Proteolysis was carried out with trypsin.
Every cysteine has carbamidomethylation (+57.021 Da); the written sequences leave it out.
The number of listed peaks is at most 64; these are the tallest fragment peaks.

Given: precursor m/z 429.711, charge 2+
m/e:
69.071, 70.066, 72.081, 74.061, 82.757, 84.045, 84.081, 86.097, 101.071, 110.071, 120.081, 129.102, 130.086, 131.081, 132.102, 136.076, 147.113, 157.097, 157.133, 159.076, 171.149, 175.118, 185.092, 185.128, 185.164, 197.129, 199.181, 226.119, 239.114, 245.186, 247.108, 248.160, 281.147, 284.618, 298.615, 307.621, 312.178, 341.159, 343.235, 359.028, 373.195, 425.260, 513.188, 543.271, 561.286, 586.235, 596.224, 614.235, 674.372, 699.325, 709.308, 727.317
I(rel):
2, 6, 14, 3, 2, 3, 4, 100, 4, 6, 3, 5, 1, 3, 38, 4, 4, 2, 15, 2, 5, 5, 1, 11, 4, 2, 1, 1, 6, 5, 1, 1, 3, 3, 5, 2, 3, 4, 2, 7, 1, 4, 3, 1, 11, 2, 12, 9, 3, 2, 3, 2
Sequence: HTCGGTLI, probable, 90%
Mods: only the fixed ones | Elemental formula: C35H59N11O12S | Backbone bonds with an ion: 4 of 7 | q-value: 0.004 | Cleavage: one end was not made by the enzyme | Order not shown by the fragments: H1-T2, C3-G5
Peak annotations:
132.102	y(1)
245.186	y(2)
239.114	b(2)
513.188	b(5)
614.235	b(6)
307.621	b(6)++
727.317	b(7)
596.224	b(6)-H2O
298.615	b(6)-H2O++
709.308	b(7)-H2O
699.325	a(7)
131.081	internal GT-CO
159.076	internal GT
74.061	Imm-T
86.097	Imm-L/I
110.071	Imm-H